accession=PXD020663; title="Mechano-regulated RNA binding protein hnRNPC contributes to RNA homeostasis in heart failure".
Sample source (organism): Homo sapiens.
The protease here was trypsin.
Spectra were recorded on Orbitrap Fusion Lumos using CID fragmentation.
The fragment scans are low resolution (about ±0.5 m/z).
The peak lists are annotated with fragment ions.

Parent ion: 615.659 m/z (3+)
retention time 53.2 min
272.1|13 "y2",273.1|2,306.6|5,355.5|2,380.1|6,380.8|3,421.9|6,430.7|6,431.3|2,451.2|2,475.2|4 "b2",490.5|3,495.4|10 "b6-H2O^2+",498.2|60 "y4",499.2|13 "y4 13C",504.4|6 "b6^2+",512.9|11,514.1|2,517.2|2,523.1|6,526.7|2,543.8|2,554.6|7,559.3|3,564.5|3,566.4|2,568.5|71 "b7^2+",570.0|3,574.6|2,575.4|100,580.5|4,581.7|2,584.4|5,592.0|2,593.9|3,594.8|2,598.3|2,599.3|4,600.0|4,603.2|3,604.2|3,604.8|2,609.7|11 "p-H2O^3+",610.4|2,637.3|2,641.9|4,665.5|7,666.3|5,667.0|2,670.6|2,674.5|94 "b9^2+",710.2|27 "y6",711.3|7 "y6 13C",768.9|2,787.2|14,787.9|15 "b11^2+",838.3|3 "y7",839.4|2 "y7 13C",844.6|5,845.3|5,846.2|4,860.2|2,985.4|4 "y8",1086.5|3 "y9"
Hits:
1. [TMTpro]-VAHFTFQPDPEPR, probability 99%
Chemical formula: C79[13C]7H126N20[15N]2O23 | Intensity explained: 56% | Bonds covered: 7 of 12 | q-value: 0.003 | Neutral mass: 1843.955 Da